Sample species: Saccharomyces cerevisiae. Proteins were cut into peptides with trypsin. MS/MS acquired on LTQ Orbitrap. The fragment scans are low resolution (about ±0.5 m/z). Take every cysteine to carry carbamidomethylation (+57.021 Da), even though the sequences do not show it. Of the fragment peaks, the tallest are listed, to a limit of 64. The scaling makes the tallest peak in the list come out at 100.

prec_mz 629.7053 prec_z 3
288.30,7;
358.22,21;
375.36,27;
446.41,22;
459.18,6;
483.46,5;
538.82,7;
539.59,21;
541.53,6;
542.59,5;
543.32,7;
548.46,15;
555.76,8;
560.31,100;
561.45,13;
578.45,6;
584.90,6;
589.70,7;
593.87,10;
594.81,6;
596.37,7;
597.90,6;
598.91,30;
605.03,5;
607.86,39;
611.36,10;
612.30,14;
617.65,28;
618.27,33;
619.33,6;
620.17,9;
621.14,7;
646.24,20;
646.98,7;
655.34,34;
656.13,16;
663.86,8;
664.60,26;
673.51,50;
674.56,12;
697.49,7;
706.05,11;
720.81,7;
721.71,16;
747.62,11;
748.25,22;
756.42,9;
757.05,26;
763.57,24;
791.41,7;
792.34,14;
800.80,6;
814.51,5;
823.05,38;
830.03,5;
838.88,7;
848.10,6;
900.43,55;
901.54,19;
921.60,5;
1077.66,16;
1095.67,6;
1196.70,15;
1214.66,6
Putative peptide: EFIGLLGAKKTPLSGSIR
Confidence in the match: highly likely
Mods: none
Elemental formula: C86H147N23O24
Calculated mass: 1886.0989 Da
Mass error: -2.6 ppm
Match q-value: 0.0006
Protein: Peroxiredoxin DOT5 (DOT5, P40553)
Marked peaks: [(560.31, "b5"), (673.51, "b6"), (607.86, "y12++"), (655.34, "b6-H2O or y13-H2O++"), (598.91, "y12-H2O++"), (375.36, "y3"), (757.05, "b15++"), (664.60, "y13++"), (748.25, "b15-H2O++"), (358.22, "y3-NH3"), (561.45, "b5 isotope"), (674.56, "b6 isotope"), (288.30, "y2"), (1214.66, "y12"), (800.80, "b16++"), (848.10, "b17-H2O++")]